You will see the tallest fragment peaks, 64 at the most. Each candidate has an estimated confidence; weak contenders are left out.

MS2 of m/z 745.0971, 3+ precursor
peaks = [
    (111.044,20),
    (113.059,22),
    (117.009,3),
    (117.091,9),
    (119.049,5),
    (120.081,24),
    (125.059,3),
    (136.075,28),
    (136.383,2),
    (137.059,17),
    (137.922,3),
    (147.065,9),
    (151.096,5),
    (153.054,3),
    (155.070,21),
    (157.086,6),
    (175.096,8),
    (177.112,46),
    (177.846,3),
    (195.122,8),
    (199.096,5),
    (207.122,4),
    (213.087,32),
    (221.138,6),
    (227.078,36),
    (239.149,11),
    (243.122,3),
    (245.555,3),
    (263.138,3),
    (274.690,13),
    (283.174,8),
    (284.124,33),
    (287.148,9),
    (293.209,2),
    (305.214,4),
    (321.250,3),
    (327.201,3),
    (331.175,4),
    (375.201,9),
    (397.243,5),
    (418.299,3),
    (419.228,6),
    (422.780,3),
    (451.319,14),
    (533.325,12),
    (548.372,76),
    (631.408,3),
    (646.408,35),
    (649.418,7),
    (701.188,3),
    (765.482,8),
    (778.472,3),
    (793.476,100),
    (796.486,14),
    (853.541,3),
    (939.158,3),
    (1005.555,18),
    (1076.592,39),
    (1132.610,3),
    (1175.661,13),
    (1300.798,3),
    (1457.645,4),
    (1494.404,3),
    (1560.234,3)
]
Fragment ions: 120.081 (imm. F); 136.075 (imm. Y); 213.087 (internal-PD); 263.138 (internal-VY); 274.690 (y2^2+); 284.124 (internal-PDA); 305.214 (tag ion); 418.299 (b1); 451.319 (y1); 533.325 (b2); 548.372 (y2); 631.408 (y3-H2O); 646.408 (b3); 649.418 (y3); 765.482 (a4); 778.472 (y4-H2O); 793.476 (b4); 796.486 (y4); 1005.555 (b6); 1076.592 (b7); 1175.661 (b8)
ID: [TMTpro]-IDLFPDAVYVFTPK[TMTpro] (99%)
Chemical formula: C96[13C]14H167N17[15N]4O27
Calculated mass: 2232.2691 Da
Error: +0.1 ppm
Explained intensity: 59%
Bonds covered: 11 of 13
Measured neutral mass: 2232.269 Da

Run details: Protease for the digest: trypsin. Spectrometer: Orbitrap Exploris 480. Peaks come from MaxQuant's processed lists, in which most multiply charged fragments are given as 1+.